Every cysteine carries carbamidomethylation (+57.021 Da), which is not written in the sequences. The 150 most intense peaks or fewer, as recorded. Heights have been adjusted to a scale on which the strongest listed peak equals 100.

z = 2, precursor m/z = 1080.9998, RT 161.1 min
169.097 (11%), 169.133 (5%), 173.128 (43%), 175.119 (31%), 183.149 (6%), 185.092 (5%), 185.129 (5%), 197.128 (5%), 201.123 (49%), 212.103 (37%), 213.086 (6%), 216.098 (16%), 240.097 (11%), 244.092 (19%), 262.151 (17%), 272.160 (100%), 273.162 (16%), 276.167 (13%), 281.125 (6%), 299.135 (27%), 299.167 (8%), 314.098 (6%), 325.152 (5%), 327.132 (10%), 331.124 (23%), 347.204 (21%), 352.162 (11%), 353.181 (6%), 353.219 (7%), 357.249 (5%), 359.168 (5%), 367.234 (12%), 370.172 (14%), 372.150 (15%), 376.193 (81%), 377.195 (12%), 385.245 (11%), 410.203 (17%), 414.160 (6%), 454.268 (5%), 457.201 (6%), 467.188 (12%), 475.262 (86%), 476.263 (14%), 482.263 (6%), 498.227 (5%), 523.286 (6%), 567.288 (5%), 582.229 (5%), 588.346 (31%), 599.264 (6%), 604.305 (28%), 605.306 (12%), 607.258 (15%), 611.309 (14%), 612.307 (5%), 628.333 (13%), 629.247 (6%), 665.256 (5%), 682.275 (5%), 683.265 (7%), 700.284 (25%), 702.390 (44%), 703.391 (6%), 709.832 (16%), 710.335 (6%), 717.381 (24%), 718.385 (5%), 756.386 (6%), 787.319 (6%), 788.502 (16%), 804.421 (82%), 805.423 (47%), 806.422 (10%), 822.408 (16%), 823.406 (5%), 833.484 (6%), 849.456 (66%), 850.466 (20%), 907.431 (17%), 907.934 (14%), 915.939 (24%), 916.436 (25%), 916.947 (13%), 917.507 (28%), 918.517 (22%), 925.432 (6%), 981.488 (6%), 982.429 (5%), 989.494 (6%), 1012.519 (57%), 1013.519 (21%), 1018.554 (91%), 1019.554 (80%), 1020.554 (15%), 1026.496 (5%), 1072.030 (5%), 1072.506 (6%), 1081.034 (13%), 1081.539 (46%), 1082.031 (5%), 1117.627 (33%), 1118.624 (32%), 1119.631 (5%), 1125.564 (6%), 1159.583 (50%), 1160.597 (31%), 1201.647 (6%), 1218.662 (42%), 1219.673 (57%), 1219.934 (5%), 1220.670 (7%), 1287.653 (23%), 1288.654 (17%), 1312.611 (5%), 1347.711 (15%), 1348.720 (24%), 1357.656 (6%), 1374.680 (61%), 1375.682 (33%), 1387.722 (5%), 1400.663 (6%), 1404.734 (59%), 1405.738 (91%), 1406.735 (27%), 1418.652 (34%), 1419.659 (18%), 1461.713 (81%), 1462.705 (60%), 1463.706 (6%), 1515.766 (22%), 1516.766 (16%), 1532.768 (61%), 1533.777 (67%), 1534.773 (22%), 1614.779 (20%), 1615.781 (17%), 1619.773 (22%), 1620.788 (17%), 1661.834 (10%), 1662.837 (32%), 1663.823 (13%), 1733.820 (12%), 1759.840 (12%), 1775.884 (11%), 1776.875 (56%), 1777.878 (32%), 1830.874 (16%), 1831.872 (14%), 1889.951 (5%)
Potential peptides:
1. SQDPNSASSQFYFNLVNSR - firm, 99%
Monoisotopic mass: 2159.9872 Da
Share of listed intensity explained: 37%
Cleavages seen: 17 of 18
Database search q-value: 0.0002
Order not fixed by the main ion series: S1-Q2
Marked peaks: 175.12 y(1)+ | 216.10 b(2)+ | 262.15 y(2)+ | 281.13 int. PNS-H2O | 299.14 int. PNS | 314.10 b(3)-NH3+ | 327.13 int. DPN | 331.12 b(3)+ | 359.17 y(3)-NH3+ | 370.17 int. PNSA | 376.19 y(3)+ | 377.20 y(3)+ isotope | 414.16 int. DPNS | 457.20 int. PNSAS | 475.26 y(4)+ | 476.26 y(4)+ isotope | 588.35 y(5)+ | 629.25 b(6)+ | 682.28 b(7)-H2O+ | 683.27 b(7)-NH3+ | 700.28 b(7)+ | 702.39 y(6)+ | 703.39 y(6)+ isotope | 787.32 b(8)+ | 849.46 y(7)+ | 850.47 y(7)+ isotope | 907.43 y(16)-NH3++ | 907.93 y(16)-NH3++ isotope | 915.94 y(16)++ | 916.44 y(16)++ isotope | 1012.52 y(8)+ | 1013.52 y(8)+ isotope | 1159.58 y(9)+ | 1160.60 y(9)+ isotope | 1287.65 y(10)+ | 1288.65 y(10)+ isotope | 1357.66 y(11)-NH3+ | 1374.68 y(11)+ | 1375.68 y(11)+ isotope | 1461.71 y(12)+ | 1462.71 y(12)+ isotope | 1463.71 y(12)+ 2nd isotope | 1619.77 y(14)+ | 1620.79 y(14)+ isotope | 1733.82 y(15)+ | 1830.87 y(16)+ | 1831.87 y(16)+ isotope

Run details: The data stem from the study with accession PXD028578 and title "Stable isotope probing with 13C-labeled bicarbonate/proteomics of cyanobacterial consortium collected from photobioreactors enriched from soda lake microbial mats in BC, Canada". Taxon: Phormidium sp. OSCR. Recorded for this sample: material: cell pellet; treatment: 13C-bicarbonate (2% 13C); setting: stirred photobioreactor, 16:8 h light:dark. Proteins were cut into peptides with trypsin. The peptide ions were fragmented by HCD; the mass spectrometer was Q Exactive.